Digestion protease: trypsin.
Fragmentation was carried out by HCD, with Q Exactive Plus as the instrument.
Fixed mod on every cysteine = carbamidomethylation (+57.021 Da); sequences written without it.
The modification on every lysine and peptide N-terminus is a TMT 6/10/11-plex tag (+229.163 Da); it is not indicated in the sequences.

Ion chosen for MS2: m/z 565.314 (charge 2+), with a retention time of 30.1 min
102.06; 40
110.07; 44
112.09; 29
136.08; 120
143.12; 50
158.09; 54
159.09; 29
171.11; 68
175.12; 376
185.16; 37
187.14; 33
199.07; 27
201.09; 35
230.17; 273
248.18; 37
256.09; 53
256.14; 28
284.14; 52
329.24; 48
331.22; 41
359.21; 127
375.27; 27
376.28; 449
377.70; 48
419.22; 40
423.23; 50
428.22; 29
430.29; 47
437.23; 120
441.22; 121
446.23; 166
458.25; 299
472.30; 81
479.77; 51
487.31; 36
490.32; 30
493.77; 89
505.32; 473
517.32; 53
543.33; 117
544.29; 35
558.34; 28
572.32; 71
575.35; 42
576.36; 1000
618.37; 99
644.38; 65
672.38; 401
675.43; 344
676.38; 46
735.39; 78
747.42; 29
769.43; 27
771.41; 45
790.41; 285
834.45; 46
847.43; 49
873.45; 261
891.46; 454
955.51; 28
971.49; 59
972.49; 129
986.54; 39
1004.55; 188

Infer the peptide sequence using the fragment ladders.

The neutral mass of the precursor (m/z 565.314, 2+) is 1128.613 Da.

In the y series, reading runs from the C-terminus and begins at water plus a proton (19.018):
y1 175.12: +156.10 = R
y3 458.25: +283.13 = a gap that could be P + W
y? 771.41: +313.16 = an unread stretch
Last y -> MH+ (whole peptide): 358.21 = E with the terminal +229.16

b series, read from the N-terminus, starting from a proton (1.007):
b1 359.21: +358.20 = E with the terminal +229.16
b2 472.30: +113.09 = L/I
b3 543.33: +71.03 = A
b4 672.38: +129.05 = E
b5 769.43: +97.05 = P
b6 955.51: +186.08 = W
Last b ion to MH+ minus water: 156.10 = R

The matching peptide is ELAEPWR; 1128.613 Da is its calculated mass. The steps do not tell L from I, so the letters chosen there are not shown by the ladders.

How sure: 99%
Peak labels: 175.12 y1+; 458.25 y3+; 771.41 y6+; 359.21 b1+; 472.30 b2+; 543.33 b3+; 672.38 b4+; 769.43 b5+; 955.51 b6+; 158.09 y1-NH3+; 441.22 y3-NH3+; 377.70 y6-NH3++; 331.22 a1+; 644.38 a4+; 102.06 immonium E; 112.09 immonium R-NH3; 159.09 immonium W; 230.17 intact tag